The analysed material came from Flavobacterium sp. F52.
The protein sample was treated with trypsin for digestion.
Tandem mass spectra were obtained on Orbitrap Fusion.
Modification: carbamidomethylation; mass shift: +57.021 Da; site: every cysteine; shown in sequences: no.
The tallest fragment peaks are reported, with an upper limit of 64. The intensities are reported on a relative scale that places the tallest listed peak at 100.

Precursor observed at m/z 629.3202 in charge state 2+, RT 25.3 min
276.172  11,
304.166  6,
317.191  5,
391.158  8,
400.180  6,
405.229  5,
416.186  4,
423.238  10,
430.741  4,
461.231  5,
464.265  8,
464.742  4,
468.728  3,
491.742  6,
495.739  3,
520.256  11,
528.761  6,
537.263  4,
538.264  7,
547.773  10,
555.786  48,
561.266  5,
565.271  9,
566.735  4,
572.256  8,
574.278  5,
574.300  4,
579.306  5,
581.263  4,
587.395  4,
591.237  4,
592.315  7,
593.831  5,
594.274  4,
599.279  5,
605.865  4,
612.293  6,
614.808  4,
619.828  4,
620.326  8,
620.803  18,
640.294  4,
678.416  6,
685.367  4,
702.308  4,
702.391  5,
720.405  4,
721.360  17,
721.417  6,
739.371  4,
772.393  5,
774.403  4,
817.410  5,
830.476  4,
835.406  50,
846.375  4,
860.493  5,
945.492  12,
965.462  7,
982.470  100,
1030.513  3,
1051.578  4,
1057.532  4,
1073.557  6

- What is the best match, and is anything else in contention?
  FKFNEQFAAR
Estimated confidence: 0.99

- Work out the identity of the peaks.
    276.172 b(2)
  317.191 y(3)
  391.158 internal FNE
  405.229 b(3)-H2O
  423.238 b(3)
  464.265 y(4)
  491.742 y(8)^2
  520.256 b(4)-NH3
  555.786 y(9)^2
  592.315 y(5)
  620.326 prec-H2O^2
  620.803 prec-NH3^2
  721.360 y(6)
  817.410 y(7)-H2O
  835.406 y(7)
  965.462 y(8)-NH3
  982.470 y(8)